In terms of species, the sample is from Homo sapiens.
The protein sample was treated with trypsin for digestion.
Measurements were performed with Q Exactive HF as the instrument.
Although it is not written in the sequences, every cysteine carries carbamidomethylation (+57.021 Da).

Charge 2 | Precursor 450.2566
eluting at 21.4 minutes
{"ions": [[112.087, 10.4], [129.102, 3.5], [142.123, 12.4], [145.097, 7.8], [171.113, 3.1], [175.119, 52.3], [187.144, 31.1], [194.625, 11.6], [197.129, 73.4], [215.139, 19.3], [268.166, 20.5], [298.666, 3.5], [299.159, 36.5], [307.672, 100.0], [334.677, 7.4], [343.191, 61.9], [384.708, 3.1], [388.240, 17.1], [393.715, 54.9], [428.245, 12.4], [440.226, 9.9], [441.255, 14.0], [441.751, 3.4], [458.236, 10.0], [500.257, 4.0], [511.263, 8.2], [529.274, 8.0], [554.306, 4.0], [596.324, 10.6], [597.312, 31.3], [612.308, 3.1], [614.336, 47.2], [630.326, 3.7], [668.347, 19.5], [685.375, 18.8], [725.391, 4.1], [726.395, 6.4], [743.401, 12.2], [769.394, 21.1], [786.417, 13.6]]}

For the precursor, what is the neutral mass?
Evaluating 2 × (m/z − 1.00728) gives 898.499 Da.

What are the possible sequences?
- ITAPEGRR 99%

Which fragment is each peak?
175.119 (y1), 388.240 (y3), 614.336 (y5), 307.672 (y5(2+)), 685.375 (y6), 343.191 (y6(2+)), 786.417 (y7), 393.715 (y7(2+)), 215.139 (b2), 725.391 (b7), 500.257 (y4-NH3), 596.324 (y5-H2O), 597.312 (y5-NH3), 298.666 (y5-H2O(2+)), 299.159 (y5-NH3(2+)), 668.347 (y6-NH3), 334.677 (y6-NH3(2+)), 769.394 (y7-NH3), 384.708 (y7-H2O(2+)), 197.129 (b2-H2O), 268.166 (b3-H2O), 187.144 (a2), 441.255 (precursor-H2O(2+)), 440.226 (internal PEGR), 112.087 (imm(R-NH3))

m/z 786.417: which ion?
m/z 786.417, ion y7, the last 7 residues (TAPEGRR), charge 1+.

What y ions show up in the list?
y1, y3, y5, y6 and y7.

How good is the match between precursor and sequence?
The calculated m/z equals 450.2565; accordingly, the error equals +0.2 ppm.